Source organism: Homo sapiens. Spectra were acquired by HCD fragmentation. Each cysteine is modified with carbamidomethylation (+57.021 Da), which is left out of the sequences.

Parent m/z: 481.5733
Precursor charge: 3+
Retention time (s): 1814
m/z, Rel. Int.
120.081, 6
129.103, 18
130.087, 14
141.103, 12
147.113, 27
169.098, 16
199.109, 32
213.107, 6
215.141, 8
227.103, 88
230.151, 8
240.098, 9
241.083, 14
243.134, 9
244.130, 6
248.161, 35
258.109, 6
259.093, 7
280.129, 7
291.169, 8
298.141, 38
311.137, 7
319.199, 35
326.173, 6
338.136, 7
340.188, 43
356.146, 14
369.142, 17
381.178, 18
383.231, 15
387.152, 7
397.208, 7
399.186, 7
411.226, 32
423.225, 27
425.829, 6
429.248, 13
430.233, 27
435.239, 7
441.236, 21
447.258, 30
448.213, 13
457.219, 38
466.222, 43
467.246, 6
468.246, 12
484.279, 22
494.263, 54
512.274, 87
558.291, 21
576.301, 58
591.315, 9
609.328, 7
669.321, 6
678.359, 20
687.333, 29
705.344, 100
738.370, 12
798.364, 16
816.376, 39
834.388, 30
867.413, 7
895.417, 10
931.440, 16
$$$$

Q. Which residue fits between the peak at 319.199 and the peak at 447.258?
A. They sit 128.059 apart, and that matches glutamine (Q) (residue mass 128.059).

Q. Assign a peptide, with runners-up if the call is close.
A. APELTPEEEQATK
P(correct): 98%

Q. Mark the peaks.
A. y1 147.113; y2 248.161; y3 319.199; y4 447.258; y5 576.301; y6 705.344; y7 834.388; y8 931.440; y8^2+ 466.222; b2 169.098; b3 298.141; b4 411.226; b5 512.274; b6 609.328; b7 738.370; b8 867.413; y1-H2O 129.103; y1-NH3 130.087; y2-H2O 230.151; y4-H2O 429.248; y4-NH3 430.233; y5-H2O 558.291; y6-H2O 687.333; y7-H2O 816.376; y8-H2O^2+ 457.219; b3-H2O 280.129; b5-H2O 494.263; b6-H2O 591.315; a2 141.103; a4 383.231; a5 484.279; int. TP 199.109; int. LT 215.141; int. PE 227.103; int. EQ-H2O 240.098; int. EE-H2O 241.083; int. EL 243.134; int. EQ 258.109; int. EE 259.093; int. PEE-H2O 338.136; int. PEL 340.188; int. PEE 356.146; int. EEQ-H2O 369.142; int. EEQ 387.152; int. PELT 441.236